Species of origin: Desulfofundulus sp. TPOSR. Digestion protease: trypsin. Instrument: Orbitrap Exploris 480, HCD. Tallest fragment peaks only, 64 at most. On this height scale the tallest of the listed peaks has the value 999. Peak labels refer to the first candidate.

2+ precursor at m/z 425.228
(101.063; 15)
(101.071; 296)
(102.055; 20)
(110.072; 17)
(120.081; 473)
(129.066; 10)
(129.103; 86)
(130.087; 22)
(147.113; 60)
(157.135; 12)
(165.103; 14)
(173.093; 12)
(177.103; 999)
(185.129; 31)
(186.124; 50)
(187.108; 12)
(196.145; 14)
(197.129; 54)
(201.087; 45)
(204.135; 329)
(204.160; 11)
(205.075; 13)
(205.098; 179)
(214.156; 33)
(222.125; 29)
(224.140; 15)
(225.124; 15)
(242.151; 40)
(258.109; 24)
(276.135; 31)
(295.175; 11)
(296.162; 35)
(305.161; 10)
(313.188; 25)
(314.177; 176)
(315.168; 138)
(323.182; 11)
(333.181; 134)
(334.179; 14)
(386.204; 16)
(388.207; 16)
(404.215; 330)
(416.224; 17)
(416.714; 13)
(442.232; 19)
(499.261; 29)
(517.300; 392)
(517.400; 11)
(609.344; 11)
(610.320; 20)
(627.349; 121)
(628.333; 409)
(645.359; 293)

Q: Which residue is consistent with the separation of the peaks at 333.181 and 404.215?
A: The interval measures 71.034 and matches alanine (A), residue mass 71.037.

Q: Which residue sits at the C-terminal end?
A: Residue: lysine (K).

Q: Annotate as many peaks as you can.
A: 101.071 [Q immonium]; 102.055 [E immonium]; 120.081 [F immonium]; 129.103 [y1-H2O]; 130.087 [y1-NH3]; 147.113 [y1]; 157.135 [int. LA-CO]; 173.093 [int. AE-CO]; 177.103 [a2]; 185.129 [int. LA]; 186.124 [y2-H2O]; 187.108 [y2-NH3]; 201.087 [int. AE]; 204.135 [y2]; 205.098 [b2]; 214.156 [int. QL-CO]; 242.151 [int. QL]; 258.109 [int. AEG]; 276.135 [int. FQ]; 305.161 [a3]; 313.188 [int. QLA]; 314.177 [y6-H2O 2+]; 315.168 [y3-H2O]; 323.182 [y6 2+]; 333.181 [y3]; 386.204 [y4-H2O]; 388.207 [y7-NH3 2+]; 404.215 [y4]; 416.224 [precursor-H2O 2+]; 416.714 [precursor-NH3 2+]; 442.232 [int. QLAE]; 517.300 [y5]; 627.349 [y6-H2O]; 628.333 [y6-NH3]; 645.359 [y6]

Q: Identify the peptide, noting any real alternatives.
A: GFQLAEGK
Conf.: 99%

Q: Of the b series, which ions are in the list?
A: b2.

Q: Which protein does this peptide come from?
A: Fructose-1,6-bisphosphate aldolase/phosphatase (fbp, A0A1M6EZI1, Desulfofundulus thermosubterraneus), residues 294 to 301.

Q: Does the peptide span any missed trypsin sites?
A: There are none.

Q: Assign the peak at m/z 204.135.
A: m/z 204.135 represents y2, namely the last 2 residues (GK), charge 1+.